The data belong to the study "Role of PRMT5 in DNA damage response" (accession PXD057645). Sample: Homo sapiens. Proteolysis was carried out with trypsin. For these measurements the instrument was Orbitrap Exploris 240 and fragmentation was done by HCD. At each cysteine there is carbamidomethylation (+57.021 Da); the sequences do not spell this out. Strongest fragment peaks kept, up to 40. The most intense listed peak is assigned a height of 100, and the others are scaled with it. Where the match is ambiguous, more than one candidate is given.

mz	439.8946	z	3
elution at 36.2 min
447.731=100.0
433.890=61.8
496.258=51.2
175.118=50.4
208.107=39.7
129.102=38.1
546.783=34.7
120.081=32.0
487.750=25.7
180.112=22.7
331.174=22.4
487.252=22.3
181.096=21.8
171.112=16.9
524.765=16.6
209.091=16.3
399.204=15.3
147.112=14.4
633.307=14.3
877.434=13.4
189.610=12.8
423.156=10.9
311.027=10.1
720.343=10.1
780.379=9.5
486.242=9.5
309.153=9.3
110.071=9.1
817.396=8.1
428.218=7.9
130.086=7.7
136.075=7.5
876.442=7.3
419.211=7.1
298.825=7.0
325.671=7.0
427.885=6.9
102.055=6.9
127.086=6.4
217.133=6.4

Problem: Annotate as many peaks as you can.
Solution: y1 (175.118), y5 2+ (325.671), y6 2+ (399.204), y7 2+ (447.731), y8 2+ (496.258), y8 3+ (331.174), y9 2+ (546.783), y4-NH3 (486.242), y5-NH3 (633.307), y6-NH3 (780.379), y7-H2O (876.442), y7-NH3 (877.434), y8-H2O 2+ (487.252), b2-H2O (208.107), b2-NH3 (209.091), b3-H2O (309.153), precursor-H2O 3+ (433.890), internal-PFFGRD (720.343), F immonium (120.081), y8-H2O 2+ 13C (487.750)

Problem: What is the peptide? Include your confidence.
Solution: QPTPPFFGRDR
Chance of being right: 99%
Competing matches: -